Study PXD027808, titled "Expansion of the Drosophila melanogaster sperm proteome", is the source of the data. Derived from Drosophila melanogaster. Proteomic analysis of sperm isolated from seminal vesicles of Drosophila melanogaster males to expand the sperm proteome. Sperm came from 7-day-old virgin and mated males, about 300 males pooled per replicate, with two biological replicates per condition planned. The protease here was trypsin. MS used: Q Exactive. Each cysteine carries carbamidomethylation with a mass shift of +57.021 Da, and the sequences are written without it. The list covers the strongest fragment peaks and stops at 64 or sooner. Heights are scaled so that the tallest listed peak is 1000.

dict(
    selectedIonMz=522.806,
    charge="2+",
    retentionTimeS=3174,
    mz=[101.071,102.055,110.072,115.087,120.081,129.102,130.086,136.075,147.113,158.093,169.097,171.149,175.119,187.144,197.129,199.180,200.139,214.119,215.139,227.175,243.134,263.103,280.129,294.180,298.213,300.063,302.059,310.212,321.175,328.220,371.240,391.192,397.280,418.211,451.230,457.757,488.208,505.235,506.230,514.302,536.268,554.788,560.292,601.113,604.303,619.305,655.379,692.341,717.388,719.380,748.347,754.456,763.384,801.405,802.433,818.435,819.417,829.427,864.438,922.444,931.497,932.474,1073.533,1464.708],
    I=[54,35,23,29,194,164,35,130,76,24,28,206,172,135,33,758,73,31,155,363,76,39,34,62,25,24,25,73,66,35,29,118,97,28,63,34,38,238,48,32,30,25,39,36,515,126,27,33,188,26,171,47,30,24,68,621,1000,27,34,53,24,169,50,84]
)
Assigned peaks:
175.119 → y1 +R
391.192 → y3 +SE
505.235 → y4 +N
604.303 → y5 +V
717.388 → y6 +L
818.435 → y7 +T
227.175 → b2 +LL
328.220 → b3 +T
158.093 → y1-NH3
488.208 → y4-NH3
801.405 → y7-NH3
310.212 → b3-H2O
199.180 → a2
187.144 → internal LT-CO
197.129 → internal LT-H2O
214.119 → internal VN
215.139 → internal LT
102.055 → E immonium
Suggested sequence: LLTLVNSER, secure
Mods: none
Chemical formula: C45H81N13O15
Backbone bonds with an ion: 6 of 8
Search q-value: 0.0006
Residues the ladder does not order: S7-E8